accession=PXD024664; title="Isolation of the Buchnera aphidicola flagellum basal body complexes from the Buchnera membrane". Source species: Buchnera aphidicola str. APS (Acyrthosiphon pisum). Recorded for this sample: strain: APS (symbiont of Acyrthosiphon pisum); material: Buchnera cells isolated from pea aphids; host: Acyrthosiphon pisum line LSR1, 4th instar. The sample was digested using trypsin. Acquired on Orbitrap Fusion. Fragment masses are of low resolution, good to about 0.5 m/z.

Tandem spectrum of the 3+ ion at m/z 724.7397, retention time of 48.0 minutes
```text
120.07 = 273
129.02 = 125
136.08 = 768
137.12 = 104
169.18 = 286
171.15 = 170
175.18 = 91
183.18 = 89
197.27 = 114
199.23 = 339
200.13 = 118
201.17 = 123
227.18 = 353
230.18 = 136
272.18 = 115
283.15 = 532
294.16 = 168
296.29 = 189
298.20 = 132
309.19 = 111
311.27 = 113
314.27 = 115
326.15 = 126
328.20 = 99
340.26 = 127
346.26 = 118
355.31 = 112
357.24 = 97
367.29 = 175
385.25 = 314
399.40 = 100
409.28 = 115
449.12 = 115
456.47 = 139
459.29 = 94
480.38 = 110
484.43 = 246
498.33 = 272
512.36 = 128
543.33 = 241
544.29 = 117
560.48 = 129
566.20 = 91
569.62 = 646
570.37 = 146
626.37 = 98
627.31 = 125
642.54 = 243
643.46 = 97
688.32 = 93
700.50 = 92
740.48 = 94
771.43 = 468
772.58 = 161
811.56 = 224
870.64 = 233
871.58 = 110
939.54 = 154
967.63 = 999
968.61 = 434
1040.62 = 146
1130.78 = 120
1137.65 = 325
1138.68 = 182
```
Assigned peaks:
  175.18 y1 +R
  456.47 y4 +PLA
  543.33 y5 +S
  272.18 y5²⁺
  642.54 y6 +V
  771.43 y7 +E
  870.64 y8 +V
  967.63 y9 +P
  484.43 y9²⁺
  1130.78 y10 +Y
  227.18 b2 +LI
  355.31 b3 +Q
  700.50 b6 +PTF
  199.23 a2
  120.07 imm. F
  136.08 imm. Y
  544.29 y5 iso1
  643.46 y6 iso1
  772.58 y7 iso1
  871.58 y8 iso1
  968.61 y9 iso1
Possible peptides:
1. LIQPTFITQYPVEVSPLAR | 0.99
Modified residues: none
Formula: C102H162N24O28
Precursor mass error: -0.8 ppm
Share of listed intensity explained: 45%
Bond coverage: 11 of 18
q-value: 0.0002
Protein: Lysine--tRNA ligase (lysS, P57512)
Precursor neutral mass: 2171.197 Da
Residues whose order the peaks leave open: P4-F6, I7-Q9, P16-A18